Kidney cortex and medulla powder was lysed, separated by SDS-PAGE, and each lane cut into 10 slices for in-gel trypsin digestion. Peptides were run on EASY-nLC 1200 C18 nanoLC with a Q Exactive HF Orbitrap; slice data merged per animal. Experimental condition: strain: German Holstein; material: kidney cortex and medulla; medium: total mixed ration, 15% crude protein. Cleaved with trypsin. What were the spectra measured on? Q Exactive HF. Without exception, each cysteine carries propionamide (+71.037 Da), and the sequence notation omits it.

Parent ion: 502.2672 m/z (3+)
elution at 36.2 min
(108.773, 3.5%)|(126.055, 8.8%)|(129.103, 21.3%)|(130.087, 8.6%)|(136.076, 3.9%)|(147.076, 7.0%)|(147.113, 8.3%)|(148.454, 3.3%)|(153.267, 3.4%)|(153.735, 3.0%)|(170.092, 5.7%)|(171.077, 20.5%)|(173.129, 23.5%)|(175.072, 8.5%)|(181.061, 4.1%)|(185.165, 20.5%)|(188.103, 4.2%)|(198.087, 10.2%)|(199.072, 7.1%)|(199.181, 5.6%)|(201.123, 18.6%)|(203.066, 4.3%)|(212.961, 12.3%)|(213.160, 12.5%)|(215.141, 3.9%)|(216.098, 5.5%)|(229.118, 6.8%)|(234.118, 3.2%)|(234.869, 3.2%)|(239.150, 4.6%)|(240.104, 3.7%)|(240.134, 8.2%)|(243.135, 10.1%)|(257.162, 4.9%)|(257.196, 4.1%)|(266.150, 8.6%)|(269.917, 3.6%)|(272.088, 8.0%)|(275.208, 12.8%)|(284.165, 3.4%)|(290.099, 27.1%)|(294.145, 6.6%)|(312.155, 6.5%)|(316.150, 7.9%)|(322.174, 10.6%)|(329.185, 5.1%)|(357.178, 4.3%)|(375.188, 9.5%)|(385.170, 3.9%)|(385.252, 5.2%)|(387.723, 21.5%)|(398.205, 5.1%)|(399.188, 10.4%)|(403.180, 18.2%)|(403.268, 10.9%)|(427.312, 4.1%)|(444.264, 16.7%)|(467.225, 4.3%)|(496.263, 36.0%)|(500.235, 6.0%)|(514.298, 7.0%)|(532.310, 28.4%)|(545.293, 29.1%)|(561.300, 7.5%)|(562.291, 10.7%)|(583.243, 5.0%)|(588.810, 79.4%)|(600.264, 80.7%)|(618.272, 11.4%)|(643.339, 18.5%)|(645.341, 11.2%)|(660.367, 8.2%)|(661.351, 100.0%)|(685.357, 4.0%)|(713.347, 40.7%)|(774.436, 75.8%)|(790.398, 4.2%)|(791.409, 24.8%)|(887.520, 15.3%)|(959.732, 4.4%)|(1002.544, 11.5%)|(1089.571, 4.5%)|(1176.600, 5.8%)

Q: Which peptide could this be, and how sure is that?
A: QSLSSDIIEEQKK
Assignment confidence: 0.99

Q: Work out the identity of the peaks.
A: y1-H2O (129.103), y1-NH3 (130.087), internal-SS-CO (147.076), y1 (147.113), internal-SL-CO (173.129), internal-SS (175.072), a2 (188.103), b2-H2O (198.087), b2-NH3 (199.072), internal-SL (201.123), internal-SD (203.066), internal-IE-CO (215.141), b2 (216.098), internal-DI (229.118), internal-IE (243.135), internal-QK (257.162), y2-H2O (257.196), internal-SSD-H2O (272.088), y2 (275.208), internal-SSD (290.099), b3-NH3 (312.155), internal-SDI (316.150), y5-H2O²⁺ (322.174), b3 (329.185), internal-SLSS (375.188), y6²⁺ (387.723), b4-H2O (398.205), b4-NH3 (399.188), internal-LSSD (403.180), y3 (403.268), y7²⁺ (444.264), parent-H2O³⁺ (496.263), internal-IEEQ (500.235), y4-H2O (514.298), y4 (532.310), y9²⁺ (545.293), y10²⁺ (588.810), b6-H2O (600.264), b6 (618.272), y5-H2O (643.339), y5 (661.351), b7-H2O (713.347), y6 (774.436), y7 (887.520), y8 (1002.544), y9 (1089.571), y10 (1176.600)